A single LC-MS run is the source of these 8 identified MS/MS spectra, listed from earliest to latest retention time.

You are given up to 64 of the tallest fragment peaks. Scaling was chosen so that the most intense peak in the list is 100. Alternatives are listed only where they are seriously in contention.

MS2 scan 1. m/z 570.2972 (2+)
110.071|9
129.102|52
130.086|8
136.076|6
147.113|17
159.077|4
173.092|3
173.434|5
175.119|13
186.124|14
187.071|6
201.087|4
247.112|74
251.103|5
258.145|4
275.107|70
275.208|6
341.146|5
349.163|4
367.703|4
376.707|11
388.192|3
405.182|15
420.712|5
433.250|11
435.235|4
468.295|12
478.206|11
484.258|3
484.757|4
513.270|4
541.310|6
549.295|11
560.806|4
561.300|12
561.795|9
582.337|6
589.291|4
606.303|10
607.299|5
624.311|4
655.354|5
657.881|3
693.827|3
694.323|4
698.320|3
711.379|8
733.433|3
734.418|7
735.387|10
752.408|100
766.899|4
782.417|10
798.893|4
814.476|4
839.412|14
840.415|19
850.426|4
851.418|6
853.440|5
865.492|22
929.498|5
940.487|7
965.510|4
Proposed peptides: {"C[+58.0055]IIPNHEKK": "90%"}
Precursor neutral mass: 1138.580 Da
Fragment matches: 110.071 [imm. H], 129.102 [y1-H2O], 130.086 [y1-NH3], 147.113 [y1], 247.112 [a2], 258.145 [int EK], 275.107 [b2], 275.208 [y2], 349.163 [int PNH], 367.703 [y6-H2O++], 376.707 [y6++], 388.192 [b3], 433.250 [y7++], 478.206 [int PNHE], 541.310 [y4], 606.303 [int PNHEK], 607.299 [int PNHEK isotope], 655.354 [y5], 735.387 [y6-NH3], 752.408 [y6], 865.492 [y7]

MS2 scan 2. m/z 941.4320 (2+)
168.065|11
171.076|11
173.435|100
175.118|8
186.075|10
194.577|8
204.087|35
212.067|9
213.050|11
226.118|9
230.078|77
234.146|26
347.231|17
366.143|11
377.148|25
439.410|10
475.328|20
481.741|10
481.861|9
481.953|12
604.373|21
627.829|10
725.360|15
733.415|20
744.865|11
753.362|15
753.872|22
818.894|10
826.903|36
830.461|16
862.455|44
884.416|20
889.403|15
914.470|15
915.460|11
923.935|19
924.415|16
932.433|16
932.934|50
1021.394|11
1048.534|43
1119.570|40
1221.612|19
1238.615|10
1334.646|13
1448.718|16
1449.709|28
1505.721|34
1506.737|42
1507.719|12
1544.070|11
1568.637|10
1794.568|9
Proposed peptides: {"DNFGGGNTAWEEEKLSK": "99%"}
Cleavages seen: 12 of 16
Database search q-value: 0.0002
Precursor neutral mass: 1880.849 Da
Stretches of unproven order: D1-N2, N7-T8, S16-K17
Fragment matches: 212.067 [b2-H2O], 213.050 [b2-NH3], 230.078 [b2], 234.146 [y2], 347.231 [y3], 377.148 [b3], 475.328 [y4], 604.373 [y5], 733.415 [y6], 744.865 [y14-NH3++], 753.362 [y14++], 753.872 [y14++ isotope], 826.903 [y15++], 862.455 [y7], 932.433 [p-H2O++], 932.934 [p-NH3++], 1048.534 [y8], 1119.570 [y9], 1334.646 [y11], 1448.718 [y13], 1449.709 [y13 isotope], 1505.721 [y14], 1506.737 [y14 isotope], 1507.719 [y14 2nd isotope]

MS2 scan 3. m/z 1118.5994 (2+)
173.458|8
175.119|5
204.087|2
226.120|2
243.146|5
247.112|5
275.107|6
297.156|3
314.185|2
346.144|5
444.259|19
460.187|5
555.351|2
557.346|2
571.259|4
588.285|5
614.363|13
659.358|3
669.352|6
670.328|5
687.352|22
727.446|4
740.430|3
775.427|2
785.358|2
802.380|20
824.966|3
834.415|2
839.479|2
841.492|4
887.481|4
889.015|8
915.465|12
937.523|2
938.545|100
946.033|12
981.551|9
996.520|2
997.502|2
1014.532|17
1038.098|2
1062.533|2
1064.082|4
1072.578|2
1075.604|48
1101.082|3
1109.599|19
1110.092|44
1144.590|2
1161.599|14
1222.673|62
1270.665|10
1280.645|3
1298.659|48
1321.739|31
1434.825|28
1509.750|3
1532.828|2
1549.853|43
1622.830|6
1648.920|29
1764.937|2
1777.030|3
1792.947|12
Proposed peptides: {"C[+58.0055]LANKVDLVFHPNIGLPATR": "90%"}
Precursor neutral mass: 2235.184 Da
Fragment matches: 175.119 [y1], 243.146 [int NK], 247.112 [a2], 275.107 [b2], 314.185 [int ANK], 346.144 [b3], 444.259 [y4], 460.187 [b4], 557.346 [y5], 571.259 [b5-NH3], 588.285 [b5], 614.363 [y6], 659.358 [a6], 670.328 [b6-NH3], 687.352 [b6], 727.446 [y7], 775.427 [y14++], 785.358 [b7-NH3], 802.380 [b7], 824.966 [y15++], 841.492 [y8], 889.015 [y16++], 915.465 [b8], 937.523 [y17-NH3++], 938.545 [y9], 946.033 [y17++], 981.551 [y18++], 996.520 [b9-H2O], 997.502 [b9-NH3], 1014.532 [b9], 1038.098 [y19++], 1075.604 [y10], 1109.599 [p-H2O++], 1110.092 [p-NH3++], 1161.599 [b10], 1222.673 [y11], 1270.665 [a11], 1280.645 [b11-H2O], 1298.659 [b11], 1321.739 [y12], 1434.825 [y13], 1509.750 [b13], 1532.828 [y14-NH3], 1549.853 [y14], 1622.830 [b14], 1648.920 [y15], 1764.937 [a16], 1777.030 [y16], 1792.947 [b16]

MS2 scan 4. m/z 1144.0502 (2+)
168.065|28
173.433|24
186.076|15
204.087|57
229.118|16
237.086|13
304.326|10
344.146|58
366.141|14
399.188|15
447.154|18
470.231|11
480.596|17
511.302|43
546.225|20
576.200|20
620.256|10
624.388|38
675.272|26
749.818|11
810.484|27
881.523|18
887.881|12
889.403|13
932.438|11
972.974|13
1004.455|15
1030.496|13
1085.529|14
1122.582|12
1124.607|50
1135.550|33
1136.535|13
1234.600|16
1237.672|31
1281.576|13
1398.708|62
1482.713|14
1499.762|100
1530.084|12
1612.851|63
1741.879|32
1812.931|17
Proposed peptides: {"VEDMAELTC[+58.0055]LNEASVLHNLK": "90%"}
Precursor neutral mass: 2286.086 Da
Fragment matches: 229.118 [b2], 344.146 [b3], 447.154 [int EDMA], 511.302 [y4], 546.225 [b5], 624.388 [y5], 675.272 [b6], 810.484 [y7], 881.523 [y8], 889.403 [b8], 1085.529 [y19-H2O++], 1124.607 [y10], 1135.550 [p-NH3++], 1237.672 [y11], 1398.708 [y12], 1482.713 [y13-NH3], 1499.762 [y13], 1612.851 [y14], 1741.879 [y15], 1812.931 [y16]

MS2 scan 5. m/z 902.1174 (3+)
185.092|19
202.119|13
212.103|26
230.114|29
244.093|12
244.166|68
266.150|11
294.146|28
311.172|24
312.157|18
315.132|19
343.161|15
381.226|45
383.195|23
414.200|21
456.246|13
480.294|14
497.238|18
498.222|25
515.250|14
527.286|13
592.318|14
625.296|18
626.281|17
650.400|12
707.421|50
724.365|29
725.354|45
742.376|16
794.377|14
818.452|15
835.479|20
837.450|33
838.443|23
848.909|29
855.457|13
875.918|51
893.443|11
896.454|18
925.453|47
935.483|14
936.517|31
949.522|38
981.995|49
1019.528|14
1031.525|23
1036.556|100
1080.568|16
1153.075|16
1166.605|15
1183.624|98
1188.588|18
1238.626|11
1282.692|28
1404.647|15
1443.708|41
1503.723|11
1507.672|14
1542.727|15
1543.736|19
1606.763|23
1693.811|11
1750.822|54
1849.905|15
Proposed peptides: {"QTVADQVLVGSYC[+58.0055]VFSNQGGLVHPK": "90%"}
Precursor neutral mass: 2703.330 Da
Fragment matches: 202.119 [a2], 212.103 [b2-H2O], 230.114 [b2], 244.093 [int DQ], 244.166 [y2], 311.172 [b3-H2O], 312.157 [b3-NH3], 315.132 [int ADQ], 343.161 [int DQV], 381.226 [y3], 383.195 [b4-NH3], 414.200 [int VADQ], 456.246 [int DQVL], 480.294 [y4], 497.238 [b5-H2O], 498.222 [b5-NH3], 515.250 [b5], 592.318 [y11++], 625.296 [b6-H2O], 626.281 [b6-NH3], 650.400 [y6], 707.421 [y7], 724.365 [b7-H2O], 725.354 [b7-NH3], 742.376 [b7], 818.452 [y8-NH3], 835.479 [y8], 837.450 [b8-H2O], 838.443 [b8-H2O isotope], 855.457 [b8], 875.918 [y16++], 896.454 [p-NH3+++], 925.453 [y17++], 936.517 [b9-H2O], 949.522 [y9], 981.995 [y18++], 1019.528 [y10-NH3], 1031.525 [y19++], 1036.556 [y10], 1080.568 [b11-H2O], 1153.075 [y21++], 1166.605 [y11-NH3], 1183.624 [y11], 1188.588 [y22++], 1282.692 [y12], 1404.647 [b13-H2O], 1443.708 [y13], 1503.723 [b14-H2O], 1606.763 [y14], 1693.811 [y15], 1750.822 [y16], 1849.905 [y17]

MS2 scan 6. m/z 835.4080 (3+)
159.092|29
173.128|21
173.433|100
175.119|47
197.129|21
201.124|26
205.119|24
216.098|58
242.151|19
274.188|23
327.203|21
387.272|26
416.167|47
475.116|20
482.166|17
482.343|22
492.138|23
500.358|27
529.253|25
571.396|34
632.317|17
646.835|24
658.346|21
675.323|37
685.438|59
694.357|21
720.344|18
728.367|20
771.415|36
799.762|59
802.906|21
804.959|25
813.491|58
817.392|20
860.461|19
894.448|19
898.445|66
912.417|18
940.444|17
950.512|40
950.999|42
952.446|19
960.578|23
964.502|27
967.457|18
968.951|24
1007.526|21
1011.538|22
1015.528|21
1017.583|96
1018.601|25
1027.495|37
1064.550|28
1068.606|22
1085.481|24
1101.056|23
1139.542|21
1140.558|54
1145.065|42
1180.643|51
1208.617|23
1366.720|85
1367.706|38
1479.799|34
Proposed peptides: {"TNC[+58.0055]DLYEKLGEYGFQNAILVR": "90%"}
Precursor neutral mass: 2503.202 Da
Fragment matches: 175.119 [y1], 216.098 [b2], 274.188 [y2], 387.272 [y3], 475.116 [b4-NH3], 482.343 [y4-H2O], 492.138 [b4], 500.358 [y4], 571.396 [y5], 646.835 [y11-NH3++], 685.438 [y6], 813.491 [y7], 860.461 [y15-NH3++], 950.512 [y16++], 950.999 [y16++ isotope], 960.578 [y8], 1017.583 [y9], 1018.601 [y9 isotope], 1064.550 [y18++], 1145.065 [y19++], 1180.643 [y10], 1366.720 [y12], 1367.706 [y12 isotope], 1479.799 [y13]

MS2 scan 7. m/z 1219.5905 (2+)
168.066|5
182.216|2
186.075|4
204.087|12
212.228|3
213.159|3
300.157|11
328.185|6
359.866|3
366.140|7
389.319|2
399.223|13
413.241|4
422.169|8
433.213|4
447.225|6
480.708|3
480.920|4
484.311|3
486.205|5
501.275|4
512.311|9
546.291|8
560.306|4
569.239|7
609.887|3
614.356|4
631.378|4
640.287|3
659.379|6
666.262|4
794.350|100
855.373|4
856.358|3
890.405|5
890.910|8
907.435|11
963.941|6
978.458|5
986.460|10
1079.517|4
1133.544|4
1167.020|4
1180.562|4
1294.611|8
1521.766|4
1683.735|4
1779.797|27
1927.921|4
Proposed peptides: {"VLDALFPC[+58.0055]VQGGTTAIPGAFGC[+58.0055]GK": "90%"}
Precursor neutral mass: 2437.166 Da
Fragment matches: 213.159 [b2], 300.157 [int LDA], 328.185 [b3], 399.223 [b4], 413.241 [int LDAL], 422.169 [y4], 447.225 [int DALF], 484.311 [a5], 486.205 [int PC[+58.0055]VQ], 512.311 [b5], 569.239 [y5], 631.378 [a6], 659.379 [b6], 794.350 [y8], 890.405 [y18++], 890.910 [y18++ isotope], 907.435 [y9], 963.941 [y19++], 978.458 [y10], 1079.517 [y11], 1180.562 [y12], 1294.611 [y14], 1779.797 [y18]

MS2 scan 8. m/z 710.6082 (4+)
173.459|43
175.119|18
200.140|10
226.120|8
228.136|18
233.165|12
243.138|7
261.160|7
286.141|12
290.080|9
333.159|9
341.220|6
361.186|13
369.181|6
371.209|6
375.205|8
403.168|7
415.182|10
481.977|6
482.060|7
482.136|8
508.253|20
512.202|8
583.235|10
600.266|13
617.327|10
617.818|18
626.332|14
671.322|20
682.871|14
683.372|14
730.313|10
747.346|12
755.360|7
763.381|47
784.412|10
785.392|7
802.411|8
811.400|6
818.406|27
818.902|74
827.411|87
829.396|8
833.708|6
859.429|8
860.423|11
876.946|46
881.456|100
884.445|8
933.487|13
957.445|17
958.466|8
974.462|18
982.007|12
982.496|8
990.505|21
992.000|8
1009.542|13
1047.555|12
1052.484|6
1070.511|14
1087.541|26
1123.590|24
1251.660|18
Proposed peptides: {"GDLENAFLNLVQC[+58.0055]IQNKPLYFADR": "90%"}
Precursor neutral mass: 2838.404 Da
Fragment matches: 175.119 [y1], 200.140 [int LN-CO], 228.136 [int LN], 233.165 [int FL-CO], 243.138 [int LE], 261.160 [int FL], 286.141 [b3], 290.080 [int QC[+58.0055]], 333.159 [int NAF], 341.220 [int LNL], 361.186 [y3], 371.209 [int QNK], 375.205 [y9+++], 403.168 [int QC[+58.0055]I], 415.182 [b4], 508.253 [y4], 512.202 [b5-NH3], 583.235 [b6-NH3], 600.266 [b6], 617.327 [y10-H2O++], 617.818 [y10-NH3++], 626.332 [y10++], 671.322 [y5], 682.871 [y11++], 683.372 [y11++ isotope], 730.313 [b7-NH3], 747.346 [b7], 763.381 [y12++], 784.412 [y6], 818.406 [y13-H2O++], 818.902 [y13-NH3++], 827.411 [y13++], 860.423 [b8], 876.946 [y14++], 881.456 [y7], 933.487 [y15++], 957.445 [b9-NH3], 974.462 [b9], 982.007 [y16-NH3++], 982.496 [y16-NH3++ isotope], 990.505 [y16++], 1009.542 [y8], 1070.511 [b10-NH3], 1087.541 [b10], 1123.590 [y9], 1251.660 [y10]

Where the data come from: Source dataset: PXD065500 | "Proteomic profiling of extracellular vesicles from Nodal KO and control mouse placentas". Source organism: Mus musculus. Sample conditions: material: placental extracellular vesicles; time: embryonic day 10.5; extract: size exclusion chromatography EVs, gel band. Digestion protease: trypsin. Source instrument: Orbitrap Fusion.